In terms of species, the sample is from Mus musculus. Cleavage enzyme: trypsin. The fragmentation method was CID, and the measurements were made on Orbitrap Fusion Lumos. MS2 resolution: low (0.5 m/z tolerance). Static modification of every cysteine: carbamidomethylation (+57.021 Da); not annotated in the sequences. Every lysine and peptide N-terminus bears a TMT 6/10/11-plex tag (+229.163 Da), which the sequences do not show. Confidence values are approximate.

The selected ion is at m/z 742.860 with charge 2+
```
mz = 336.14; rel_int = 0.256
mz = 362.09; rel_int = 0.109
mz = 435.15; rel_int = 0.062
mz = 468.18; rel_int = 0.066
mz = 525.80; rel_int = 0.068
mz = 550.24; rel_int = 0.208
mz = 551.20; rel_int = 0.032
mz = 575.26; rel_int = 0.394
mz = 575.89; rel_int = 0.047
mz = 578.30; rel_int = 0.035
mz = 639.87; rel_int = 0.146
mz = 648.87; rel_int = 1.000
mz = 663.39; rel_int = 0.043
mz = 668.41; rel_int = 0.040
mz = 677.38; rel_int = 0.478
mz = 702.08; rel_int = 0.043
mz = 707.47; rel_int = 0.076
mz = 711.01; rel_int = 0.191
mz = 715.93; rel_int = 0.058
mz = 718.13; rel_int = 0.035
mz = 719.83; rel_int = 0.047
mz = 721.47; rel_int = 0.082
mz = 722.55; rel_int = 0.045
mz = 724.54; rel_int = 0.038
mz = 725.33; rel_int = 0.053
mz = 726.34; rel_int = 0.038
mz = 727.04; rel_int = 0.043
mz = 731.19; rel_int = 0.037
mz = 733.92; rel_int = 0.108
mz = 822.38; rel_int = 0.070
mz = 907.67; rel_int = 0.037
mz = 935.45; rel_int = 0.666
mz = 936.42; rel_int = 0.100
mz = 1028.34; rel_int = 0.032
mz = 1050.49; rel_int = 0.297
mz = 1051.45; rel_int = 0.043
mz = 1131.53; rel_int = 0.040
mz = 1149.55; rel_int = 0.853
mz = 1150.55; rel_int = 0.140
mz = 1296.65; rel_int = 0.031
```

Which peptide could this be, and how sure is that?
{"YGQEDIDVM[Oxidation]GL": "99%"}

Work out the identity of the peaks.
336.14 (y3), 435.15 (y4), 550.24 (y5), 663.39 (y6), 578.30 (b3), 707.47 (b4), 822.38 (b5), 935.45 (b6), 1050.49 (b7), 1149.55 (b8), 1296.65 (b9), 1131.53 (b8-H2O), 733.92 (p-H2O^2), 551.20 (y5+i), 936.42 (b6+i), 1051.45 (b7+i), 1150.55 (b8+i)

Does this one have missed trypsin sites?
None were missed.

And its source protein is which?
S-arrestin (Sag, P20443), residues 68 to 78.